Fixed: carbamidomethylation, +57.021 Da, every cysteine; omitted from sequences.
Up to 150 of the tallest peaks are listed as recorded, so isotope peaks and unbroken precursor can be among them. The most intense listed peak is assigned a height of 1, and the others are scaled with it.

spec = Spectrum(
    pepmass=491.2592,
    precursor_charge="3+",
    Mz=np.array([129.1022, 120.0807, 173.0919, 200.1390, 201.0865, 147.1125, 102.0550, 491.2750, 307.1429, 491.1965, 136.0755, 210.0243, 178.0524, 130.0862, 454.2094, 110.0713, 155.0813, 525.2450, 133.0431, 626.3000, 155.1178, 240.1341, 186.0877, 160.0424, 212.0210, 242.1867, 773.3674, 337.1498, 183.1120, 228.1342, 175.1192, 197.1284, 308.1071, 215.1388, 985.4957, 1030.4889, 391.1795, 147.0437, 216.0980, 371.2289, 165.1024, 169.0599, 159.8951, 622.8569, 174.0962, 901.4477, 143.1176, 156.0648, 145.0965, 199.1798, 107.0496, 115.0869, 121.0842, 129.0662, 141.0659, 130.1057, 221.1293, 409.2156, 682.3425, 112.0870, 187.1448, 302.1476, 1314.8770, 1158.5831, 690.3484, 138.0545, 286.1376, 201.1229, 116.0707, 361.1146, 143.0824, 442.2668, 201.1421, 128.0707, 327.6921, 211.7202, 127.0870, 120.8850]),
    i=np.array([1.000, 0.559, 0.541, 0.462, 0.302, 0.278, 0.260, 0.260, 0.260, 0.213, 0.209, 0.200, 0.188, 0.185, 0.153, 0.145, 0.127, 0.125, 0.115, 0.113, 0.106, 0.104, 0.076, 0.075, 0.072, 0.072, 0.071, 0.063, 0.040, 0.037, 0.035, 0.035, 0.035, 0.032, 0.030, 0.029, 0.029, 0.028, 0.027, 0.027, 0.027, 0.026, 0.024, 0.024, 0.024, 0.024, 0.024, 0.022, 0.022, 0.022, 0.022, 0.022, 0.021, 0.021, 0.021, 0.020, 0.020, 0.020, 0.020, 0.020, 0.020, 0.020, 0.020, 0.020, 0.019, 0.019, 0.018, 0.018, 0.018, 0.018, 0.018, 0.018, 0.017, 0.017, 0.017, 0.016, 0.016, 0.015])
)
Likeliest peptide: AELKEKFTAFCK - 99%
Monoisotopic mass: 1470.7541 Da
Bond coverage: 10 of 11
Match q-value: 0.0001
Protein: Prostaglandin-H2 D-isomerase (PTGDS, P41222)
Taxon: Homo sapiens
Order not fixed by the main ion series: A1-E2
Peak annotations:
147.1125 → y1+ +K
307.1429 → y2+ +C
454.2094 → y3+ +F
525.2450 → y4+ +A
626.3000 → y5+ +T
773.3674 → y6+ +F
901.4477 → y7+ +K
1030.4889 → y8+ +E
1158.5831 → y9+ +K
201.0865 → b2+ +AE
442.2668 → b4+ +LK
129.1022 → y1-H2O+
130.0862 → y1-NH3+
173.0919 → a2+
371.2289 → internal ELK
102.0550 → imm E
120.0807 → imm F
133.0431 → imm C(cam)
121.0842 → imm F iso1
130.1057 → y1-H2O+ iso1
174.0962 → a2+ iso1

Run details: The sample is from Homo sapiens. The peptides result from digestion with trypsin. The measurements were made on Q Exactive. Note that fragments of known charge are reported as if singly charged.